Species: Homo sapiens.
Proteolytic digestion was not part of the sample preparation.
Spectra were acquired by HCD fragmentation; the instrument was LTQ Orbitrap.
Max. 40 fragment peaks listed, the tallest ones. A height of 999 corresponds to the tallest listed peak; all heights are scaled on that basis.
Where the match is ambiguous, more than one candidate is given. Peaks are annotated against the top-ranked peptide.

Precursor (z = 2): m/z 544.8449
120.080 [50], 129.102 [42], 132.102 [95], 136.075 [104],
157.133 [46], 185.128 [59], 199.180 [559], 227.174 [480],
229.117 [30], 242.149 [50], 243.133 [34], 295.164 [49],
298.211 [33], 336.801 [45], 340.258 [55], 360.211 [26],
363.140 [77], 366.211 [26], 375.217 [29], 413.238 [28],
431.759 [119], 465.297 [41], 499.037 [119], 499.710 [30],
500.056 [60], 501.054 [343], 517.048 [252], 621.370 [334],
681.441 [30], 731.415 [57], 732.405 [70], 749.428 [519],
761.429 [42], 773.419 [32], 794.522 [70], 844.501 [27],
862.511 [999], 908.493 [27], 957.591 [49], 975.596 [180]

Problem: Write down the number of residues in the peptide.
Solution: The peptide is 9 residues long.

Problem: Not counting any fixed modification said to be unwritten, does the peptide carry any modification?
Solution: No modification to report.

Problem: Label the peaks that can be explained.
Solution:
132.10  y1
295.16  y2
621.37  y5
749.43  y6
375.22  y6++
862.51  y7
431.76  y7++
975.60  y8
227.17  b2
340.26  b3
681.44  b6
794.52  b7
957.59  b8
732.41  y6-NH3
199.18  a2
242.15  int. LQ
136.08  immonium Y

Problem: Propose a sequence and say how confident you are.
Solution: ILLQGRLYL
ID confidence: 99%
Alternative assignments: none close

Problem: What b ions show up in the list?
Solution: b2, b3, b6, b7 and b8.